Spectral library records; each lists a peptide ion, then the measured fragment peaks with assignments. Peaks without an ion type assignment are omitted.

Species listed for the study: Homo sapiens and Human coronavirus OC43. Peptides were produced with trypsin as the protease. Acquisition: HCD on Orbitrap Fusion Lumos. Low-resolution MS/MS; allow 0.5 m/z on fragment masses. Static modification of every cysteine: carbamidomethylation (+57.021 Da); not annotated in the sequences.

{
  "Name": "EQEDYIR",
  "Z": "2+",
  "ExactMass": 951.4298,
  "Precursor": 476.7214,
  "moz": [102.15,136.17,158.16,175.17,240.15,258.18,271.26,288.26,369.14,403.26,434.32,451.30,452.24,484.23,548.25,566.30,567.27,677.39,695.38,696.43,823.50],
  "int": [0.22,0.18,0.03,0.54,0.50,0.06,0.06,0.47,0.05,0.15,0.03,0.55,0.08,0.07,0.03,0.62,0.10,0.21,1.00,0.11,0.04],
  "ann": ["a1","imm(Y)","y1-NH3","y1","b2-H2O","b2","y2-NH3","y2","b3-H2O","y6-H2O++","y3-NH3","y3","y3 M+1","b4-H2O","y4-H2O","y4","y4 M+1","y5-H2O","y5","y5 M+1","y6"]
}
ID confidence: near certain

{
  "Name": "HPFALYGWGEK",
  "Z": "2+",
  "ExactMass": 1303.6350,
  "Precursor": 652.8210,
  "moz": [136.21,147.14,235.02,276.39,382.44,519.32,739.62,852.51,923.54,1167.57],
  "int": [0.35,0.42,1.00,0.93,0.45,0.34,0.34,0.40,0.74,0.30],
  "ann": ["imm(Y)","y1","b2","y2","b3","y4","y6","y7","y8","y10"]
}
ID confidence: near certain

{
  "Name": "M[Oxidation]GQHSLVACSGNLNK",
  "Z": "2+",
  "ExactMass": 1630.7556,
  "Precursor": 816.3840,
  "moz": [147.02,244.24,261.20,333.17,374.29,442.18,470.17,488.22,545.28,557.23,632.34,642.22,650.31,670.29,686.45,769.32,775.35,776.36,792.40,807.55,840.39,863.52,962.46,1000.40,1075.71,1162.72,1299.67],
  "int": [0.23,0.23,0.66,0.28,0.26,0.34,0.36,0.33,0.19,0.30,0.30,0.16,0.35,0.46,0.22,0.67,0.35,0.21,0.45,0.46,0.61,0.85,0.38,0.24,0.48,1.00,0.37],
  "ann": ["y1","y2-NH3","y2","b3","y3","a4","b4","y4","y5","b5","y6","a6","y12++","b6","b13++","b7","y7-NH3","y7-NH3 M+1","y7","p-H2O++","b8","y8","y9","b9","y10","y11","y12"]
}
ID confidence: near certain